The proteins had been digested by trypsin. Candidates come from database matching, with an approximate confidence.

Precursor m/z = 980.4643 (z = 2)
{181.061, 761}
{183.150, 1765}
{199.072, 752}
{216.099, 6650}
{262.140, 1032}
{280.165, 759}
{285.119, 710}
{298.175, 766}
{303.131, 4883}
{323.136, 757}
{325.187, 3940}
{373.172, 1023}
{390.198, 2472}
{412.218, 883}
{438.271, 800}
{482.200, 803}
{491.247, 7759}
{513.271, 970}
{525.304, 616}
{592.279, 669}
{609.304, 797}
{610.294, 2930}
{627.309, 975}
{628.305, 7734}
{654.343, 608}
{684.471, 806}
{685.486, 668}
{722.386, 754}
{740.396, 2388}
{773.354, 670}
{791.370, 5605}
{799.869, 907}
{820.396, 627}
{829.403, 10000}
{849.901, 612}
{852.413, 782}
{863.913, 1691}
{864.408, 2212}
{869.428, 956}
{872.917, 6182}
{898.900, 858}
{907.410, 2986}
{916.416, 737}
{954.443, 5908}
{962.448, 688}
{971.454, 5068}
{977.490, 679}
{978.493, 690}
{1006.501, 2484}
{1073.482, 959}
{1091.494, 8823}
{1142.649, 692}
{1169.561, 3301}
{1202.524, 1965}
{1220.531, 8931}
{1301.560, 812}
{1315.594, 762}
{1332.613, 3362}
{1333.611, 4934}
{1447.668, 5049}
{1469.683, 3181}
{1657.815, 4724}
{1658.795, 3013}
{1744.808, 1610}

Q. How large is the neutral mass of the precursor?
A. By the relation M = (m/z − 1.00728) × 2, M is 1958.914 Da.

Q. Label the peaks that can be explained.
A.
m/z 262.14: y2
m/z 390.20: y3
m/z 491.25: y4
m/z 628.31: y5
m/z 791.37: y6
m/z 954.44: y7
m/z 1091.49: y8
m/z 1220.53: y9
m/z 1333.61: y10
m/z 1447.67: y11
m/z 1657.82: y13
m/z 829.40: y13++
m/z 1744.81: y14
m/z 872.92: y14++
m/z 216.10: b2
m/z 303.13: b3
m/z 513.27: b5
m/z 627.31: b6
m/z 740.40: b7
m/z 869.43: b8
m/z 1006.50: b9
m/z 1169.56: b10
m/z 1332.61: b11
m/z 1469.68: b12
m/z 849.90: b14++
m/z 907.41: b15++
m/z 373.17: y3-NH3
m/z 773.35: y6-H2O
m/z 1073.48: y8-H2O
m/z 1202.52: y9-H2O
m/z 820.40: y13-H2O++
m/z 863.91: y14-H2O++
m/z 864.41: y14-NH3++
m/z 199.07: b2-NH3
m/z 285.12: b3-H2O
m/z 609.30: b6-H2O
m/z 610.29: b6-NH3
m/z 722.39: b7-H2O
m/z 852.41: b8-NH3
m/z 1315.59: b11-NH3
m/z 898.90: b15-NH3++
m/z 971.45: prec-H2O++
m/z 280.17: SPI-H2O internal
m/z 298.18: SPI internal
m/z 325.19: PIN internal
m/z 412.22: SPIN internal
m/z 438.27: PINI internal
m/z 482.20: HTQD internal

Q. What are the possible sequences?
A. SQSPINIEHYYHTQDK
Probability: 0.99

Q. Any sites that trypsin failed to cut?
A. There are none.

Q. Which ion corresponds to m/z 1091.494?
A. m/z 1091.494 is labelled y8, which refers to the last 8 residues (HYYHTQDK), charge 1+.

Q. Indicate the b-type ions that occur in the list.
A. b2, b3, b5, b6, b7, b8, b9, b10, b11, b12, b14 and b15.

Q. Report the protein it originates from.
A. carbonic anhydrase (cah, A0AAD1G3M6, Helicobacter pylori), residues 50 to 65; number of other genes with the same peptide: 35.